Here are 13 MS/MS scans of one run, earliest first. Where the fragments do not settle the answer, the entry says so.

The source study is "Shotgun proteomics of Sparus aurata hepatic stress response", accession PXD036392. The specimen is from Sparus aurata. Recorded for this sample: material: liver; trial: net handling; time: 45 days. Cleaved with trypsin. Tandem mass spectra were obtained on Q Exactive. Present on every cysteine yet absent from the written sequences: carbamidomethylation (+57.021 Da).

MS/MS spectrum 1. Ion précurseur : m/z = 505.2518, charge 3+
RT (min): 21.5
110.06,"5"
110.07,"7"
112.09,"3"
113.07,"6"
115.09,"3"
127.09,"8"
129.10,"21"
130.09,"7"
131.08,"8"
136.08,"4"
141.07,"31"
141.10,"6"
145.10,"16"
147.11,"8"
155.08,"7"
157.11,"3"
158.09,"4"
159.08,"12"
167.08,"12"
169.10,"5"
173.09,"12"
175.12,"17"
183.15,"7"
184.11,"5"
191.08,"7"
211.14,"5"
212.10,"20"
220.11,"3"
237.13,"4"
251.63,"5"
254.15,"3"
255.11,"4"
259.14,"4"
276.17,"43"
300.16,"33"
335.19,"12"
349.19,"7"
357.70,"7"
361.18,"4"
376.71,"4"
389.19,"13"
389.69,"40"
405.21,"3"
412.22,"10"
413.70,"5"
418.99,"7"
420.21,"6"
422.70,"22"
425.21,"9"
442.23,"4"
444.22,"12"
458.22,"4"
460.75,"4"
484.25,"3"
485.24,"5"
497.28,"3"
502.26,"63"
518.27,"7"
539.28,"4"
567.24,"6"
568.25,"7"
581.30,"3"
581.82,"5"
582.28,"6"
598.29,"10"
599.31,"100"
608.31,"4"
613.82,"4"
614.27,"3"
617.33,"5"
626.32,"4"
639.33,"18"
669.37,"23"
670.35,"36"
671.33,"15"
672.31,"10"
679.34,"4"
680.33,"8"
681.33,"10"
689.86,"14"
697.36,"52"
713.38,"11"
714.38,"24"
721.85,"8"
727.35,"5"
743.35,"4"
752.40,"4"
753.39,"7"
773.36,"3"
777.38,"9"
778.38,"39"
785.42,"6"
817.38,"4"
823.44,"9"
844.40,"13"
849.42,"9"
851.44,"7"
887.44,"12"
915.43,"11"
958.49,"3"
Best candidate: ATDRPGVM(ox)APPETR
Confidence: very high
Runners-up: none found
Error: -1.3 ppm
Marked peaks:
112.09 imm R-NH3
141.10 internal AP-CO
145.10 a(2)
155.08 b(2)-H2O
157.11 y(1)-H2O
158.09 y(1)-NH3
169.10 internal AP
173.09 b(2)
175.12 y(1)
251.63 y(4)++
254.15 internal PGV
259.14 y(2)-NH3
276.17 y(2)
300.16 y(5)++
349.19 b(7)++
405.21 y(3)
413.70 b(8)-H2O++
422.70 b(8)++
444.22 b(4)
458.22 b(9)++
484.25 y(4)-H2O
485.24 y(4)-NH3
502.26 y(4)
581.30 y(5)-H2O
581.82 y(11)-CH4SO++
582.28 y(5)-NH3
598.29 b(6)
599.31 y(5)
613.82 y(11)++
639.33 y(12)-CH4SO++
669.37 a(7)
670.35 y(6)
671.33 y(12)++
680.33 b(7)-NH3
689.86 y(13)-CH4SO++
697.36 b(7)
721.85 y(13)++
753.39 y(7)-CH4SO
817.38 y(7)
844.40 b(8)
851.44 b(9)-CH4SO
887.44 a(9)
915.43 b(9)

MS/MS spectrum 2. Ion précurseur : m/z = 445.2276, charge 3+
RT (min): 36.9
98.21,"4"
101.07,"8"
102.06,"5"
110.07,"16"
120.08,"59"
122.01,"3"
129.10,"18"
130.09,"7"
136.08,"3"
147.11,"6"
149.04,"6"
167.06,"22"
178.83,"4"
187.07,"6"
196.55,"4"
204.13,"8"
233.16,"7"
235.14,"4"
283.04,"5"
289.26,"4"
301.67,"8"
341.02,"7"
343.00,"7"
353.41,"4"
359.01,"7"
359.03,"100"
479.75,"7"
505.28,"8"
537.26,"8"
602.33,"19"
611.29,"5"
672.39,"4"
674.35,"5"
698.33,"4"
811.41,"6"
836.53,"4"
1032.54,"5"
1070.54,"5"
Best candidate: LFDFHREQGGK
Confidence: very high
Runners-up: none found
Error: +2.6 ppm
Marked peaks:
101.07 imm Q
102.06 imm E
110.07 imm H
120.08 imm F
129.10 y(1)-H2O
130.09 y(1)-NH3
147.11 y(1)
204.13 y(2)
233.16 a(2)
479.75 y(8)++
537.26 b(8)++
674.35 y(6)
811.41 y(7)

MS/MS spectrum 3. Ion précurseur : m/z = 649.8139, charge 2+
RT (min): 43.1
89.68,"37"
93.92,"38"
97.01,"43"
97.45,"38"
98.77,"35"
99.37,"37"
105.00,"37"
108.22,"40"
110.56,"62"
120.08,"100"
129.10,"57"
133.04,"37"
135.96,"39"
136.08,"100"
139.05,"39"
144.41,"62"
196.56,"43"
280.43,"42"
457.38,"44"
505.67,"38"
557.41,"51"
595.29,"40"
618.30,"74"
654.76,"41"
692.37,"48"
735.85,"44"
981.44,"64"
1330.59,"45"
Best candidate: FGLCEERYPK
Confidence: low
Runners-up: none found
Marked peaks:
120.08 imm F
129.10 y(1)-H2O
133.04 imm C(cam)
136.08 imm Y
692.37 y(5)
981.44 y(7)

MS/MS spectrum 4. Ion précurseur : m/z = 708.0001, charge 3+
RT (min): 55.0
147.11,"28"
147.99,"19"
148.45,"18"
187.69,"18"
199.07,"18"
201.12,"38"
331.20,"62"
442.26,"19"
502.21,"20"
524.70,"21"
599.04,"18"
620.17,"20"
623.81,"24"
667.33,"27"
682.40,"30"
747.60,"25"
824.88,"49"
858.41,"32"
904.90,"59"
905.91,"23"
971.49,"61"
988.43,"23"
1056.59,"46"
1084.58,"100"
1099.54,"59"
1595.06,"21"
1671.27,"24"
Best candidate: LSLCGEESFGTGSDHIREK
Confidence: high
Runners-up: none found
Error: -0.6 ppm
Marked peaks:
147.11 y(1)
201.12 b(2)
623.81 y(11)++
667.33 y(12)++
682.40 y(5)
824.88 y(15)++
904.90 y(16)++
1099.54 y(10)

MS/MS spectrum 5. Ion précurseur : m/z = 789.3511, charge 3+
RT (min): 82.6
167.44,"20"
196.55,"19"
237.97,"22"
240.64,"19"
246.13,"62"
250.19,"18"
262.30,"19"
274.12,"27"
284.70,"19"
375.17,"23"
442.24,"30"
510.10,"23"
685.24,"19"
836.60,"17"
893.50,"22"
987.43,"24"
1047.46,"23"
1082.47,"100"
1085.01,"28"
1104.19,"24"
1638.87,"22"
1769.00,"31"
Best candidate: CLTQSGMAGSYKPFCLETCR
Confidence: low
Runners-up: none found
Marked peaks:
246.13 a(2)
274.12 b(2)
375.17 b(3)
987.43 y(17)-H2O++
1082.47 y(8)

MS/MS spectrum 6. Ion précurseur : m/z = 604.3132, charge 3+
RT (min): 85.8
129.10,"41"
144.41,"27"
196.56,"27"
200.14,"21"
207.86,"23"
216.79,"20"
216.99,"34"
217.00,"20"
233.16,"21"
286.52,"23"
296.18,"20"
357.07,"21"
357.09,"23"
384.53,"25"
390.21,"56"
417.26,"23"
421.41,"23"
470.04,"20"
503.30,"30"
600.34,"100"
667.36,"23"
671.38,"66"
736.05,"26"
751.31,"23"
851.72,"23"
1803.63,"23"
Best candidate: KYNIFCNTVAPLAGSR
Confidence: high
Runners-up: none found
Error: -1.0 ppm
Marked peaks:
390.21 y(4)
503.30 y(5)
600.34 y(6)
671.38 y(7)

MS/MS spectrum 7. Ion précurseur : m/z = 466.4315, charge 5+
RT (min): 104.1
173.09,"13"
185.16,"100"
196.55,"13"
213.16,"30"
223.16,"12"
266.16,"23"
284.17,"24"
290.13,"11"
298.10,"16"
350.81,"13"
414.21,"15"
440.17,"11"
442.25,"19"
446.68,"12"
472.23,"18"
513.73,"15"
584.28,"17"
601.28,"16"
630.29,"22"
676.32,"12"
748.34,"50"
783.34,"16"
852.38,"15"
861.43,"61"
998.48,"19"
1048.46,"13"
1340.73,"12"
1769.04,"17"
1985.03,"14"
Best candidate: IVATGVCHTDLYHLFEGMHK
Confidence: high
Runners-up: none found
Error: +0.9 ppm
Marked peaks:
173.09 internal AT
185.16 a(2)
213.16 b(2)
266.16 y(2)-H2O
284.17 y(2)
298.10 internal CH
414.21 internal LYH
472.23 y(4)
601.28 y(5)
748.34 y(6)
861.43 y(7)
998.48 y(8)

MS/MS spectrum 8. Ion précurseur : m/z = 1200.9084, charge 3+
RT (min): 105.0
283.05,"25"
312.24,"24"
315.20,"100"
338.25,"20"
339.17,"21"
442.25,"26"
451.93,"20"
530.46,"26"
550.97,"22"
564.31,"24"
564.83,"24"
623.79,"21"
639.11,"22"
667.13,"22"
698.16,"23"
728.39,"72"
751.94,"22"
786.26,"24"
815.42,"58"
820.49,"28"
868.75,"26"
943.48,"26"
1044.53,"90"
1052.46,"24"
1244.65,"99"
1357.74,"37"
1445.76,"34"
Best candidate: QLGLSDGEHDLTSDDGSTLSQSLSLTQSPQSTPAK
Confidence: low
Runners-up: none found
Marked peaks:
315.20 y(3)
728.39 y(7)
815.42 y(8)
943.48 y(9)
1044.53 y(10)
1052.46 b(10)
1244.65 y(12)

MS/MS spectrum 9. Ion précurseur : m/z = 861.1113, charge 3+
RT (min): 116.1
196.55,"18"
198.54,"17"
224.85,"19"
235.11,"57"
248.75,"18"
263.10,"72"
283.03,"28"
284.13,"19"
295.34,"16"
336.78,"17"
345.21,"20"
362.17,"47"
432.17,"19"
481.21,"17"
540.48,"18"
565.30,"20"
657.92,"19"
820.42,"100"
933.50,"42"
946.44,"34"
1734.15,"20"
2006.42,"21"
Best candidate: DFVYVSQDPKDQLLLGPTYGTPK
Confidence: high
Runners-up: none found
Error: +0.3 ppm
Marked peaks:
235.11 a(2)
263.10 b(2)
345.21 y(3)
362.17 b(3)
565.30 y(5)
820.42 y(8)
933.50 y(9)

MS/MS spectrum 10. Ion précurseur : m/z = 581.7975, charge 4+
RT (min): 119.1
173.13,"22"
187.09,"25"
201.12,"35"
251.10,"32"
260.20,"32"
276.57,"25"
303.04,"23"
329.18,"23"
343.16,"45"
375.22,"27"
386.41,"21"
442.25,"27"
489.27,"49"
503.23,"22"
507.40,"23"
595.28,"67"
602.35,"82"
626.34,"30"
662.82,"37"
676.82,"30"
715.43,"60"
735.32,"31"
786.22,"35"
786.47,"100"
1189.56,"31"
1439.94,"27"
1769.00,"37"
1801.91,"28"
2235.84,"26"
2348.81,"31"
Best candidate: KGPAAERDYSNYWAIINDLK
Confidence: high
Runners-up: none found
Error: +0.5 ppm
Marked peaks:
251.10 internal YS
260.20 y(2)
343.16 internal IND
375.22 y(3)
489.27 y(4)
595.28 b(11)++
602.35 y(5)
676.82 b(12)++
715.43 y(6)
786.47 y(7)
1189.56 b(11)

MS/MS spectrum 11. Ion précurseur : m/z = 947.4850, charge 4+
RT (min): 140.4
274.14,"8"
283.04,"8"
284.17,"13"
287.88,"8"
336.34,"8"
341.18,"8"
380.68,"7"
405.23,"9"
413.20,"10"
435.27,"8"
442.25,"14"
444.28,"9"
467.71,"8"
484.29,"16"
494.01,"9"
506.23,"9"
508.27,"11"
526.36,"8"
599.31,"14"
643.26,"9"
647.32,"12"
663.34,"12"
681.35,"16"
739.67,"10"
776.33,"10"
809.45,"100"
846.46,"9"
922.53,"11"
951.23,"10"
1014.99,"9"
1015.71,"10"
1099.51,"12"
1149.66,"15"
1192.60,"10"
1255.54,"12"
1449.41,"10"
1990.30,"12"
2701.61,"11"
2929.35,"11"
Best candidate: TATEEEVLHSITEVNENSSFHGLIVQLPLDSIHK
Confidence: low
Runners-up: none found
Marked peaks:
274.14 b(3)
284.17 y(2)
405.23 y(7)++
413.20 internal PLDS
484.29 y(4)
599.31 y(5)
643.26 b(6)-H2O
647.32 b(12)-H2O++
663.34 internal PLDSIH
809.45 y(7)
922.53 y(8)
1149.66 y(10)
1192.60 b(11)-H2O

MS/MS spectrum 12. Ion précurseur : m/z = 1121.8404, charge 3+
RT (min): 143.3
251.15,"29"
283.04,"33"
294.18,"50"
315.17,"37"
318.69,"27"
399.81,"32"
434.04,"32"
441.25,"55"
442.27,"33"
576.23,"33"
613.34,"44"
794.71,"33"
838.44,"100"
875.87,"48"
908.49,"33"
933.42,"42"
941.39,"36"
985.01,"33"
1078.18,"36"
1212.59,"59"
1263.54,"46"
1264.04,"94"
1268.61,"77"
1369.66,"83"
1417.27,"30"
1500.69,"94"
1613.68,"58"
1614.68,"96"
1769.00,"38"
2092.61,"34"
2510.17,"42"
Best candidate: KADCTFSMSDEDLLHLMTGQMNPQTAFFK
Confidence: high
Runners-up: none found
Error: -2.6 ppm
Marked peaks:
251.15 internal LH
294.18 y(2)
315.17 b(3)
441.25 y(3)
613.34 y(5)
838.44 y(7)
875.87 b(15)++
941.39 b(8)
1263.54 b(22)++
1264.04 b(22)++ isotope
1268.61 y(11)
1369.66 y(12)
1500.69 y(13)
1613.68 b(14)
1614.68 b(14) isotope

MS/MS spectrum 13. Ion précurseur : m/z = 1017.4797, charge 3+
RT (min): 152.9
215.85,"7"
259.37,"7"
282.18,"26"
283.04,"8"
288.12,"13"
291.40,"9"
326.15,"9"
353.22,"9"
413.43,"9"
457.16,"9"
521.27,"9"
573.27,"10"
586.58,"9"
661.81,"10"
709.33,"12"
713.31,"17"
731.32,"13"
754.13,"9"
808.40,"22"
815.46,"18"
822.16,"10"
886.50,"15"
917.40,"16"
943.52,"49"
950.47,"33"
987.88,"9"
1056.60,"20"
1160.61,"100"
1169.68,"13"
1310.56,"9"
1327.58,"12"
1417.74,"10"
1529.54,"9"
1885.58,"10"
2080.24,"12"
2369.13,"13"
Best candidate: NASTEDLWDCLEQASGLPIAAVMGSWTK
Confidence: high
Runners-up: none found
Error: +0.4 ppm
Marked peaks:
282.18 internal PIA
353.22 internal PIAA
521.27 y(4)
709.33 y(6)
713.31 b(7)-H2O
731.32 b(7)
808.40 y(7)
917.40 b(8)
950.47 y(9)
1160.61 y(11)
1417.74 y(14)